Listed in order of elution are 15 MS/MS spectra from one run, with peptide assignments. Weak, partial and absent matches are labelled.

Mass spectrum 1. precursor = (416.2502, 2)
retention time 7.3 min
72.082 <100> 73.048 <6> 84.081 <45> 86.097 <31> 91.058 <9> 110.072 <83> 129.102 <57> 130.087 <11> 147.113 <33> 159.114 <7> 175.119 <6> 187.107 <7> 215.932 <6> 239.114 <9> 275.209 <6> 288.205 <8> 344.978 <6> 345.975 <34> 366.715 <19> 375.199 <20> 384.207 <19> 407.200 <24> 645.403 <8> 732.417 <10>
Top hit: VSEQIKK
Confidence: 0.60
Not ruled out: VSEQLKK (0.30)
Leucine and isoleucine cannot be told apart here.
Observed mass: 830.486 Da
Interpreted peaks, taking the likeliest candidate: immonium V = 72.082 | y1-H2O = 129.102 | immonium K-NH3 = 84.081 | y1 = 147.113 | immonium L/I = 86.097 | y6++ = 366.715 | y1-NH3 = 130.087 | y6 = 732.417 | y5 = 645.403 | a2 = 159.114 | b2 = 187.107 | y2 = 275.209

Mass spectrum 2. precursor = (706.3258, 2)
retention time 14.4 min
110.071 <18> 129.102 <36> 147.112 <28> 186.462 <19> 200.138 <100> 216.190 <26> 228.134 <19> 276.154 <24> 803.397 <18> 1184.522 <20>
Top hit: NIDEHANENVEK
Confidence: 0.90
Not ruled out: none close
Explained intensity: 85%; Observed mass: 1410.637 Da
Interpreted peaks: a2 = 200.138 | y1-H2O = 129.102 | y1 = 147.112 | y2 = 276.154 | y10 = 1184.522 | b2 = 228.134 | y7 = 803.397 | immonium H = 110.071

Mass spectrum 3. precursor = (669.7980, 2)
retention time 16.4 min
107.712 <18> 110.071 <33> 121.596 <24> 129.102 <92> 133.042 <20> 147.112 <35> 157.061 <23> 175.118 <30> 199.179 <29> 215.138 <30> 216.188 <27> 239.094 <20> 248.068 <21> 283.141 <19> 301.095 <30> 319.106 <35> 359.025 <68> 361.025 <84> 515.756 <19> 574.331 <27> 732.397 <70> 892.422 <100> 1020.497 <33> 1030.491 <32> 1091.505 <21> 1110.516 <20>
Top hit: C(+57.02)SAQC(+57.02)GTGIQTR
Confidence: 0.99
Not ruled out: none close
Explained intensity: 40%; Observed mass: 1337.581 Da
Interpreted peaks: y8 = 892.422 | y7 = 732.397 | b3 = 319.106 | y9 = 1020.497 | b3-H2O = 301.095 | y1 = 175.118 | y5 = 574.331 | y10 = 1091.505 | b2 = 248.068 | a1 = 133.042

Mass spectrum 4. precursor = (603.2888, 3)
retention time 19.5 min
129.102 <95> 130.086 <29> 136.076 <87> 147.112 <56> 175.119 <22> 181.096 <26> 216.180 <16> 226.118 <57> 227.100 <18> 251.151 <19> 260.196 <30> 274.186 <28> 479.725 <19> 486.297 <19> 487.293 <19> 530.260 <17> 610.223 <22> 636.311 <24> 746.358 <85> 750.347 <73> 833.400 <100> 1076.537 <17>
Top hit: HIEAANNPQSPNC(+57.02)VTR
Confidence: 0.90
Not ruled out: none close
Explained intensity: 45%; Observed mass: 1806.845 Da
Interpreted peaks: y7 = 833.400 | y6 = 746.358 | b7 = 750.347 | b4++ = 226.118 | b6 = 636.311 | y1 = 175.119 | b2 = 251.151 | b9-NH3++ = 479.725

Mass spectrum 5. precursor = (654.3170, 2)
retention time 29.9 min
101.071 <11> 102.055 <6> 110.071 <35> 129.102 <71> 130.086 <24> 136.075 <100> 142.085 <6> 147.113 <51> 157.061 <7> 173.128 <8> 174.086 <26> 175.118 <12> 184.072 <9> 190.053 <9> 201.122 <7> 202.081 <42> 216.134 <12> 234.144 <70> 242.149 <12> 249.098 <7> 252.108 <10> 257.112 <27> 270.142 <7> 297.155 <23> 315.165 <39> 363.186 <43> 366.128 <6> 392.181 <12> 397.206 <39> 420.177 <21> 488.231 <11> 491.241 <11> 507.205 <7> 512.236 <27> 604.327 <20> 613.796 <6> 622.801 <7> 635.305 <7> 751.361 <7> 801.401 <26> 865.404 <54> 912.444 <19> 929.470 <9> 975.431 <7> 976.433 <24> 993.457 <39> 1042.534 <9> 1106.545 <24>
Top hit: NSLQNM(+15.99)LQSEK
Confidence: 0.98
Not ruled out: none close
Explained intensity: 56%; Observed mass: 1306.619 Da
Interpreted peaks: y1-H2O = 129.102 | y7 = 865.404 | y1 = 147.113 | y3 = 363.186 | b2 = 202.081 | y8 = 993.457 | b3 = 315.165 | a2 = 174.086 | y7-CH4SO = 801.401 | y8-NH3 = 976.433 | y1-NH3 = 130.086 | y9 = 1106.545 | b3-H2O = 297.155 | y5 = 604.327 | LQ internal = 242.149 | immonium Q = 101.071 | y4 = 491.241 | y8-H2O++ = 488.231 | y8-CH4SO = 929.470 | b2-H2O = 184.072 | SL-CO internal = 173.128 | y6 = 751.361 | SL internal = 201.122 | immonium E = 102.055

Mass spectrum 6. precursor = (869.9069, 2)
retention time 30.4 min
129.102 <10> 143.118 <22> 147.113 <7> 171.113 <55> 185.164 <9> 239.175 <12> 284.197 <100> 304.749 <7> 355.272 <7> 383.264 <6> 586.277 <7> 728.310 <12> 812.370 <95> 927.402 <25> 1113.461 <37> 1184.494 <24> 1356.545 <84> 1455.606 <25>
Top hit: AVLVGDAGEDPEC(+57.02)HAAK
Confidence: 0.99
Not ruled out: none close
Explained intensity: 95%; Observed mass: 1737.799 Da
Interpreted peaks: b3 = 284.197 | y7 = 812.370 | y13 = 1356.545 | b2 = 171.113 | y10 = 1113.461 | y8 = 927.402 | y14 = 1455.606 | y11 = 1184.494 | a2 = 143.118 | y14++ = 728.310 | y1-H2O = 129.102 | y5 = 586.277 | a4 = 355.272 | y1 = 147.113 | b4 = 383.264

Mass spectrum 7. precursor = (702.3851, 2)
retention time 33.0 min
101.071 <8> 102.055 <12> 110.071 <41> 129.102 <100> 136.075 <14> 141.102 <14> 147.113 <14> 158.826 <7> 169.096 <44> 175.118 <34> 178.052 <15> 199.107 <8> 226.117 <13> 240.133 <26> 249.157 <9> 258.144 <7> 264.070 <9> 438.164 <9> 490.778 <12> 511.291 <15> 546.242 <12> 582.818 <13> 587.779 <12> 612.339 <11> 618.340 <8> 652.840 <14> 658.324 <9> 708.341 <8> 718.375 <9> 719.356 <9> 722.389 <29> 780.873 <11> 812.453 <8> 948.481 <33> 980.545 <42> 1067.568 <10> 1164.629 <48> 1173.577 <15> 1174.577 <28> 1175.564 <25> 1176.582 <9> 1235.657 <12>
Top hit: APAPSPATVTPAPAR
Confidence: 0.99
Not ruled out: none close
Explained intensity: 38%; Observed mass: 1402.756 Da
Interpreted peaks: y12 = 1164.629 | b2 = 169.096 | y10 = 980.545 | y1 = 175.118 | b3 = 240.133 | y5 = 511.291 | a2 = 141.102 | y12++ = 582.818 | y13 = 1235.657 | y10++ = 490.778 | y6 = 612.339 | y11 = 1067.568 | y8 = 812.453 | y13++ = 618.340

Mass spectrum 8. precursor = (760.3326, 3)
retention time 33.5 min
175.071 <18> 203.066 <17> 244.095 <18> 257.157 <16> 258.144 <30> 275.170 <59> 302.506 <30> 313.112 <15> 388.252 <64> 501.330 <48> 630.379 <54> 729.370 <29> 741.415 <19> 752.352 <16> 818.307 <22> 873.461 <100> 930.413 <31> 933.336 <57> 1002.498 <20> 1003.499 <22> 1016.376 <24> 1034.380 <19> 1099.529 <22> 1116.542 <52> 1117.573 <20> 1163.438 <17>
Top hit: DSQDKEDDTENENEELLQK
Confidence: 0.99
Not ruled out: none close
Explained intensity: 83%; Observed mass: 2277.976 Da
Interpreted peaks: y7 = 873.461 | y3 = 388.252 | y2 = 275.170 | b8 = 933.336 | y5 = 630.379 | y9 = 1116.542 | y4 = 501.330 | y2-NH3 = 258.144 | b9-H2O = 1016.376 | y9-NH3 = 1099.529 | b7 = 818.307 | y8 13C = 1003.499 | y8 = 1002.498 | y6-H2O = 741.415 | b9 = 1034.380 | a2 = 175.071 | b10 = 1163.438 | b2 = 203.066 | y2-H2O = 257.157 | b3-H2O = 313.112

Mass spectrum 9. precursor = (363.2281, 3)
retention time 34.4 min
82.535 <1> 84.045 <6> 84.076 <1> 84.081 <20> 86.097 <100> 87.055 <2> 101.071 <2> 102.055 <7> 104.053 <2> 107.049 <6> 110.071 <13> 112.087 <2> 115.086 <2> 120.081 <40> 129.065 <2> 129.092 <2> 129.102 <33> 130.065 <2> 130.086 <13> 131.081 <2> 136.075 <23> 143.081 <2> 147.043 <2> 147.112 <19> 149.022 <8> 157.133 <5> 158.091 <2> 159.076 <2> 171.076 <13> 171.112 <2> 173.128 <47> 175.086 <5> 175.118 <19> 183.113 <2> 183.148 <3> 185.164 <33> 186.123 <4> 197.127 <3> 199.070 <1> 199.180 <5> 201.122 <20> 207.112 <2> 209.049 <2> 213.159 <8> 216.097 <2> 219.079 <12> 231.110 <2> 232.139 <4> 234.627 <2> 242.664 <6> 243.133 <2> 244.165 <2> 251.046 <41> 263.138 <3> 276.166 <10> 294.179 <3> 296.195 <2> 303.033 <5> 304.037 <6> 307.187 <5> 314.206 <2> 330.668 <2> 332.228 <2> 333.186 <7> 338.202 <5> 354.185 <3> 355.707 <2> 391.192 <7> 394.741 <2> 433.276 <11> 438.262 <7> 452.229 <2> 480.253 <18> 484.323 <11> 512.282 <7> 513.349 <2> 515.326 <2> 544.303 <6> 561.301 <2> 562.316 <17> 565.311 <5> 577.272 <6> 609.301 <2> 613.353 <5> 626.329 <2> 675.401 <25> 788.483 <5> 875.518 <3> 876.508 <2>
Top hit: VLSLIETGKK
Confidence: 0.99
Not ruled out: none close
Explained intensity: 43%; Observed mass: 1086.662 Da
Interpreted peaks: immonium L/I = 86.097 | a2 = 185.164 | y1-H2O = 129.102 | y6 = 675.401 | immonium K-NH3 = 84.081 | y1 = 147.112 | y5 = 562.316 | y1-NH3 = 130.086 | y4 = 433.276 | b2 = 213.159 | y8++ = 438.262 | immonium E = 102.055 | y5-H2O = 544.303 | immonium E-H2O = 84.045 | y7 = 788.483 | y6++ = 338.202 | y8 = 875.518 | y3 = 332.228 | y7++ = 394.741 | LSL internal = 314.206 | LSL-H2O internal = 296.195

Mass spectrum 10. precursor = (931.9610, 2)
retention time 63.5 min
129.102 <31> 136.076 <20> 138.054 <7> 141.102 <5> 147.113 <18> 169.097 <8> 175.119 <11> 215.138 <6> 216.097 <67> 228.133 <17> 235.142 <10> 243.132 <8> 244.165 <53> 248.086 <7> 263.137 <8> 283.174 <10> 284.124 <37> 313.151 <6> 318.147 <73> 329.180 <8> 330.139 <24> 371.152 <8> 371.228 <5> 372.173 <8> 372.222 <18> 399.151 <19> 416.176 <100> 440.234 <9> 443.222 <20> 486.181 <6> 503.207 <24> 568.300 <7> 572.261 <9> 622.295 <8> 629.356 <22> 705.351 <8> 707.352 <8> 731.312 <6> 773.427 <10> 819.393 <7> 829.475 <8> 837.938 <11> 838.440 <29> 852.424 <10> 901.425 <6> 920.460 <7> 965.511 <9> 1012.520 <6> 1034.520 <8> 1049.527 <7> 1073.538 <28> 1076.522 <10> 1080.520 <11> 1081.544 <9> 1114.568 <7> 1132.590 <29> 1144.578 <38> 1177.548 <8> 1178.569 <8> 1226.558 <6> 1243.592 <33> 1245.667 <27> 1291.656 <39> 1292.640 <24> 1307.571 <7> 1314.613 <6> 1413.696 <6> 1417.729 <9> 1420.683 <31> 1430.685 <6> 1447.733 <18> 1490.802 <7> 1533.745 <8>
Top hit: NTNLEFADETVGTNIPK
Confidence: 0.99
Not ruled out: none close
Explained intensity: 33%; Observed mass: 1861.907 Da
Interpreted peaks: b2 = 216.097 | y2 = 244.165 | y12 = 1291.656 | y11 = 1144.578 | y13 = 1420.683 | y1-H2O = 129.102 | y10 = 1073.538 | b3 = 330.139 | y6 = 629.356 | b4 = 443.222 | y1 = 147.113 | b5 = 572.261 | y8 = 829.475 | y14 = 1533.745 | TNL internal = 329.180

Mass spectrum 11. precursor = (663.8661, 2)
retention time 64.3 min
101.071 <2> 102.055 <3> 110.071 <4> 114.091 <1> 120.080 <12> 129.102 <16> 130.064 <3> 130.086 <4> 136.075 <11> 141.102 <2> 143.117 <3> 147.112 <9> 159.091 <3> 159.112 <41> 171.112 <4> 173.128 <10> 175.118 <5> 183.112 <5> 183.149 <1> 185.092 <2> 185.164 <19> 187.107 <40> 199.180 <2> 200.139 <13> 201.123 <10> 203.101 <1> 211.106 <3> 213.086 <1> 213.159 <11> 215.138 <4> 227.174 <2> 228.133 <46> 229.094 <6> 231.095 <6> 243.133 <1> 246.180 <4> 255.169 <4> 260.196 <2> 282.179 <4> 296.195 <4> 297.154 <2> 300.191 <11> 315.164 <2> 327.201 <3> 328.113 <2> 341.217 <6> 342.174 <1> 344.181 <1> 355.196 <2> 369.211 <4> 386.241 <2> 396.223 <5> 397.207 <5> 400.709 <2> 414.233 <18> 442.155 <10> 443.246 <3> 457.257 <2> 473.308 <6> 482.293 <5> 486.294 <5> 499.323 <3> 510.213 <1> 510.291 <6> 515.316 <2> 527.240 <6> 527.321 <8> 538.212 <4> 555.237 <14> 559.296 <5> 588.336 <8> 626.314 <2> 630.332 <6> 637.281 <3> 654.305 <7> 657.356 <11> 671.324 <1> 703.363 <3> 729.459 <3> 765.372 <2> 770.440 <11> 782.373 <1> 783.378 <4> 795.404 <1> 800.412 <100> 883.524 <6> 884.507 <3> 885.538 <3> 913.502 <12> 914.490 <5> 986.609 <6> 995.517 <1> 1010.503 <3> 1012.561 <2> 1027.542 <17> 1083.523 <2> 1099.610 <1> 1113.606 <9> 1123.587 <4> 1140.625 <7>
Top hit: SVLNIPDDNIVK
Confidence: 0.99
Not ruled out: none close
Explained intensity: 62%; Observed mass: 1325.718 Da
Interpreted peaks: y7 = 800.412 | LN internal = 228.133 | a2 = 159.112 | b2 = 187.107 | b4 = 414.233 | y9 = 1027.542 | y1-H2O = 129.102 | PDDNI internal = 555.237 | LN-CO internal = 200.139 | y8 = 913.502 | b3 = 300.191 | PDDN internal = 442.155 | y1 = 147.112 | b5 = 527.321 | y5 = 588.336 | PDDNIV internal = 654.305 | y10 = 1140.625 | LNI internal = 341.217 | y4 = 473.308 | b5-NH3 = 510.291 | b4-H2O = 396.223 | b4-NH3 = 397.207 | b3-H2O = 282.179 | y2 = 246.180 | y1-NH3 = 130.086 | y10-NH3 = 1123.587 | y7-NH3 = 783.378 | a5 = 499.323 | y6 = 703.363 | y9-NH3 = 1010.503 | VLN internal = 327.201 | a4 = 386.241 | PDD internal = 328.113 | y8++ = 457.257 | y7++ = 400.709 | PD-CO internal = 185.092 | PD internal = 213.086
Likely co-fragmented peptide: IVTEILGNPELK, charge 2, m/z 663.39; its peaks: b2 = 213.159 | y2 = 260.196 | b4 = 443.246 | y4 = 486.294 | y6 = 657.356 | y7 = 770.440 | y8 = 883.524 | y9 = 1012.561 | y10 = 1113.606

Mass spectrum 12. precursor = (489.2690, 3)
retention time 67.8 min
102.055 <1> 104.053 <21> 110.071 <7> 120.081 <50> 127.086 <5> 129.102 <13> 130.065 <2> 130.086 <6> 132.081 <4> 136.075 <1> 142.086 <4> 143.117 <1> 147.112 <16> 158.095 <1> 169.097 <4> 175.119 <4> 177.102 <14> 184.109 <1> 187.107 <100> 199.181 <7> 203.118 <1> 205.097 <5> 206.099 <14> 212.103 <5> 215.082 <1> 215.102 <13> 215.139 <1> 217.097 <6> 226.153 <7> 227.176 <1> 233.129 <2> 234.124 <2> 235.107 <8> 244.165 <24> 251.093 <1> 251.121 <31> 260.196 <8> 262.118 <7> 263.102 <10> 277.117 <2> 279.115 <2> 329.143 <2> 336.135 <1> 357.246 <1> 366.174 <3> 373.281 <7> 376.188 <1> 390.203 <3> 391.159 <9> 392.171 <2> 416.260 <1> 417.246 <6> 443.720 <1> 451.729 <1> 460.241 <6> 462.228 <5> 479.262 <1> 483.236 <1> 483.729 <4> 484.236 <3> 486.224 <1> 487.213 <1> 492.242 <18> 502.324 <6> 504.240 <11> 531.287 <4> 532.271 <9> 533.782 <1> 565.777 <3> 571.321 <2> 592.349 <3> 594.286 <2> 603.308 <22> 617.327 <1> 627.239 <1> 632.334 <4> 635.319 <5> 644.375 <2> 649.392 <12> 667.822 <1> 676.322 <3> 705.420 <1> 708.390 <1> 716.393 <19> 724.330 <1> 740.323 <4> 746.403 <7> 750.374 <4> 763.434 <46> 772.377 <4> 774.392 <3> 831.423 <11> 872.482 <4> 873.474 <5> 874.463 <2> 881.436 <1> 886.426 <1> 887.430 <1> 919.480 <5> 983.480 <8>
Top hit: LLDHLLEGLSNNK
Confidence: 0.90
Not ruled out: none close
Explained intensity: 10%; Observed mass: 1464.785 Da
Interpreted peaks: y1 = 147.112 | y1-H2O = 129.102 | immonium H = 110.071 | a2 = 199.181 | y1-NH3 = 130.086 | y4 = 462.228 | b8-H2O = 873.474 | y6 = 632.334 | b5 = 592.349 | y8 = 874.463 | b2 = 227.176 | b4 = 479.262 | b6 = 705.420 | immonium E = 102.055
Likely co-fragmented peptide: MFGFPNHM(+15.99)MLPK, charge 3, m/z 489.23; its peaks: y2 = 244.165 | b2 = 279.115 | b3 = 336.135 | y3 = 357.246 | y7 = 886.426 | y8 = 983.480

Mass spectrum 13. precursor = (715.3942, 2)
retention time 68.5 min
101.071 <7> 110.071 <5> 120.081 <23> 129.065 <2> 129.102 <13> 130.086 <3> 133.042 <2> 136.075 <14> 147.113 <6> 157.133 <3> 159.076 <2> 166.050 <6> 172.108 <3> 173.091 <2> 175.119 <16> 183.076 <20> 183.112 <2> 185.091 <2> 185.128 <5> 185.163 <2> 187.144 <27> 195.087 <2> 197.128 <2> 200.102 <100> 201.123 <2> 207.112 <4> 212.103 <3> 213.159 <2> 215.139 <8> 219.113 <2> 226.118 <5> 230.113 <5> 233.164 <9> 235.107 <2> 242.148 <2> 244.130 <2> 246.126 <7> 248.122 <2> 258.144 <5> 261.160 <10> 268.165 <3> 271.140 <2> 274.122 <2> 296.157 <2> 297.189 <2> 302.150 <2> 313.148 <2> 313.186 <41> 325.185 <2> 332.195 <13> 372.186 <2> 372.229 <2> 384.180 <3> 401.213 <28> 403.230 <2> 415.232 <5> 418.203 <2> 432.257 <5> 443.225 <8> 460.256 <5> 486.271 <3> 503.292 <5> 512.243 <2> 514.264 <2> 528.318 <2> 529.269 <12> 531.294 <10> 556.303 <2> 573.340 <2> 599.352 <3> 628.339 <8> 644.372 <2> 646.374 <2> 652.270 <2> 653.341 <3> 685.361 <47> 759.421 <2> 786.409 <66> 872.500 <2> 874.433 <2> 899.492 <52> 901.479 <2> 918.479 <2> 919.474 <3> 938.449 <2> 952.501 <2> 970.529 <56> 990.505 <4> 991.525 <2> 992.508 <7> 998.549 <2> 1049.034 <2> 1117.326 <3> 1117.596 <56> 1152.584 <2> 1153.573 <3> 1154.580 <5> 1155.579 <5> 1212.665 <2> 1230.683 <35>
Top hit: AQLFALTGVQPER
Confidence: 0.99
Not ruled out: none close
Explained intensity: 79%; Observed mass: 1428.774 Da
Interpreted peaks: b2 = 200.102 | y7 = 786.409 | y10 = 1117.596 | y9 = 970.529 | y8 = 899.492 | y6 = 685.361 | b3 = 313.186 | y11 = 1230.683 | y3 = 401.213 | LT-CO internal = 187.144 | immonium F = 120.081 | b2-NH3 = 183.076 | y1 = 175.119 | LFA internal = 332.195 | y4 = 529.269 | b5 = 531.294 | LF internal = 261.160 | LF-CO internal = 233.164 | LT internal = 215.139 | y5 = 628.339 | b4-NH3 = 443.225 | immonium Q = 101.071 | b4 = 460.256 | QP internal = 226.118 | TGV internal = 258.144 | AL internal = 185.128 | a4 = 432.257 | a2 = 172.108 | AL-CO internal = 157.133 | FA internal = 219.113 | y4-NH3 = 512.243 | QL internal = 242.148 | VQP internal = 325.185 | b6 = 644.372 | b5-NH3 = 514.264 | TG internal = 159.076 | y11-H2O = 1212.665 | LT-H2O internal = 197.128 | b3-NH3 = 296.157

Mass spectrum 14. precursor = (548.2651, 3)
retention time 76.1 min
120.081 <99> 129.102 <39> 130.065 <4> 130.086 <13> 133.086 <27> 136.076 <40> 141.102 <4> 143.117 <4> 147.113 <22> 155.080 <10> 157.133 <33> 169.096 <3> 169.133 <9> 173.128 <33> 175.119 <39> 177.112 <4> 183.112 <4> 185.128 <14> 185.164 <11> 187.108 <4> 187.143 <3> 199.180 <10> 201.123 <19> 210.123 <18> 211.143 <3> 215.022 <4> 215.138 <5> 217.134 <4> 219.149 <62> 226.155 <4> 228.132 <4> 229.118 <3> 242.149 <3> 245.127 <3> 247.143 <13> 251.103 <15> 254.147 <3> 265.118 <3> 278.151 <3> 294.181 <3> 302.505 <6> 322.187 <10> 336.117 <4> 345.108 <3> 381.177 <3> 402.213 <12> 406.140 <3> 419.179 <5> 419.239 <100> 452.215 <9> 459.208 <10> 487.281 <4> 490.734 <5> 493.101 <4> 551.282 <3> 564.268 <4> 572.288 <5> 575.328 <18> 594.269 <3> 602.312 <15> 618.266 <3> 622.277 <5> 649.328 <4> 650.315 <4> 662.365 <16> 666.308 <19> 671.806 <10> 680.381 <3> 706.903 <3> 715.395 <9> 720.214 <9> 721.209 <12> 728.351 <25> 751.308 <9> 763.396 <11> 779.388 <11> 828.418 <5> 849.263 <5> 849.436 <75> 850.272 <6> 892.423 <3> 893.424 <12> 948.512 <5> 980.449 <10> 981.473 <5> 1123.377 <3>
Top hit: EYMVNNLIDVASM(+15.99)K
Confidence: 0.90
Not ruled out: none close
Explained intensity: 18%; Observed mass: 1641.773 Da
Interpreted peaks: immonium Y = 136.076 | y1-H2O = 129.102 | y1 = 147.113 | y6 = 666.308 | y6-CH4SO = 602.312 | y1-NH3 = 130.086 | y7 = 779.388 | b6 = 751.308 | y7-CH4SO = 715.395 | y4 = 452.215 | y5-CH4SO = 487.281 | y5 = 551.282 | b3-H2O = 406.140 | a2 = 265.118 | y3 = 381.177

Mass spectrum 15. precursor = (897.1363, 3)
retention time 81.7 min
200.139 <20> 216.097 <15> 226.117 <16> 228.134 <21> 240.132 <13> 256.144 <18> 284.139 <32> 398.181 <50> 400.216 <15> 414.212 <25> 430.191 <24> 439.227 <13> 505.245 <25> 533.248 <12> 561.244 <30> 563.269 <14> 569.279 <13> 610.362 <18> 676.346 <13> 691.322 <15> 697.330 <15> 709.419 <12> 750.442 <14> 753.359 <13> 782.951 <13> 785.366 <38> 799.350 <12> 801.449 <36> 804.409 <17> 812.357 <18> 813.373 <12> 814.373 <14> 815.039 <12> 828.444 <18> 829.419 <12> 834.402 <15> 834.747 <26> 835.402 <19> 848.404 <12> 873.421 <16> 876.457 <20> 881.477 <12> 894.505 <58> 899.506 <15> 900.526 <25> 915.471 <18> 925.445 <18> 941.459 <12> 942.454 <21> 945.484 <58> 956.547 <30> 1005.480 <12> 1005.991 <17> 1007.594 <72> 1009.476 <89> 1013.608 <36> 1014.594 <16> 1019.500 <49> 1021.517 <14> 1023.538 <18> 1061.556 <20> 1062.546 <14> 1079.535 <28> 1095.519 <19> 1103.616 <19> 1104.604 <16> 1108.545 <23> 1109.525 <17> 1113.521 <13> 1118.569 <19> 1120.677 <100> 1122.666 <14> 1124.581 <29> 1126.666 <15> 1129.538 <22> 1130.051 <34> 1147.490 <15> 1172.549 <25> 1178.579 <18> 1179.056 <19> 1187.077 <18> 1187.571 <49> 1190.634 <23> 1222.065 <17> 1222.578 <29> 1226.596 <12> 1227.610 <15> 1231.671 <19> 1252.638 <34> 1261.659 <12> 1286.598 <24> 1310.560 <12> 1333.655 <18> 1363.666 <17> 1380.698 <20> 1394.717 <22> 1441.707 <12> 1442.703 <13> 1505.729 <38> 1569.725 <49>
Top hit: KEPVGVVGQIIPWNYPIM(+15.99)M(+15.99)TAWK
Confidence: 0.99
Not ruled out: none close
Explained intensity: 34%; Observed mass: 2688.387 Da
Interpreted peaks: b11 = 1120.677 | y8 = 1009.476 | b10 = 1007.594 | b9 = 894.505 | y8-CH4SO = 945.484 | PWN internal = 398.181 | y12 = 1569.725 | y12-CH4SO = 1505.729 | y12++ = 785.366 | PWNY internal = 561.244 | y9 = 1172.549 | y8++ = 505.245 | y10 = 1286.598 | y9-CH4SO = 1108.545 | y19++ = 1118.569 | b6 = 610.362 | b5++ = 256.144 | b2-H2O = 240.132 | b7 = 709.419 | y6 = 799.350

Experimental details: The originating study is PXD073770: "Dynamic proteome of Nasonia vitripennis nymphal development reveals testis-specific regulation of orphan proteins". The sample material stems from Nasonia vitripennis. Proteolytic enzyme: trypsin. The data come from Q Exactive HF.